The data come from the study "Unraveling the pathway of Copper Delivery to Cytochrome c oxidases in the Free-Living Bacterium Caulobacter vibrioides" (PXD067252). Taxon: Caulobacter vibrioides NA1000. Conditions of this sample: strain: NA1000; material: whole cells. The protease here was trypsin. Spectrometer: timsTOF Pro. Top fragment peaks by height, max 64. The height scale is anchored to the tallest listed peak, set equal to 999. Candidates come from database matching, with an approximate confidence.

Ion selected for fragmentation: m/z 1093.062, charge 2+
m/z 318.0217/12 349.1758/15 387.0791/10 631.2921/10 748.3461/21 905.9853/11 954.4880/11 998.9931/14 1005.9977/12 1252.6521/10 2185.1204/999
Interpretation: AGYVEEVGKPTKTETFVAMK (60%)
Peak labels:
m/z 318.0217/12(?) 349.1758/15(?) 387.0791/10(?) 631.2921/10(?) 748.3461/21(b7) 905.9853/11(?) 954.4880/11(b18^2) 998.9931/14(?) 1005.9977/12(?) 1252.6521/10(y11) 2185.1204/999(precursor)